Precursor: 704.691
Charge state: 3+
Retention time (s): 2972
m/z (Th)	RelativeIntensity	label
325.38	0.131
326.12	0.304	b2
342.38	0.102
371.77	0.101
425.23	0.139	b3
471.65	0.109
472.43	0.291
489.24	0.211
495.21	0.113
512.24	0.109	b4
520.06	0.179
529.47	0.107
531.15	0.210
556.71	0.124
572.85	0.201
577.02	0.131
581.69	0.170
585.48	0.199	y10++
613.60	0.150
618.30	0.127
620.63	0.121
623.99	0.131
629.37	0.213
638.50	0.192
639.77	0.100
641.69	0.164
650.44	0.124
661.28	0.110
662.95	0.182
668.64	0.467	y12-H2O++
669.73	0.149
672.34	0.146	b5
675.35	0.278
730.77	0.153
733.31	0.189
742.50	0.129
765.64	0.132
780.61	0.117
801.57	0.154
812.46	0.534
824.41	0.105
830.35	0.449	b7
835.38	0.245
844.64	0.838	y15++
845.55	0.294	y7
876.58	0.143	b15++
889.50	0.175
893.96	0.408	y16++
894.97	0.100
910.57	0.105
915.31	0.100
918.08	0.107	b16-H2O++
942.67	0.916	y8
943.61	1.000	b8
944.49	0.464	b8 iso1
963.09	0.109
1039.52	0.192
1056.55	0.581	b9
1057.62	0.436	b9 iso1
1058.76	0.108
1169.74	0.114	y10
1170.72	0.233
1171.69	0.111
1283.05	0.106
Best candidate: (fo)-C(cam)HVSC(cam)SALLNPNLKETIK
Reliability: high
Chemical formula: C89H150N26O29S2
Bonds covered: 10 of 17
Source protein: Lysozyme like 4 (LYZL4, A0A8D1GZ77)
Species: Sus scrofa
Precursor neutral mass: 2111.051 Da

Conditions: The specimen is from Sus scrofa domesticus. The study characterises the proteomes of boar epididymal spermatozoa, ejaculated spermatozoa and seminal plasma to identify seminal plasma proteins bound to ejaculated sperm. Pooled samples from several boars were separated by SDS-PAGE into 20 gel bands each, and each band was analysed by nanoLC-MS/MS, in technical triplicate for the sperm samples. Recorded for this sample: strain: Pietrain; material: epididymal spermatozoa; health: mature fertile; fraction: gel band 18; extract: SDS extraction, SDS-PAGE in-gel tryptic digest. Digestion protease: trypsin. Recorded with CID fragmentation (instrument: LTQ Orbitrap Velos). Low-resolution MS/MS; allow 0.5 m/z on fragment masses.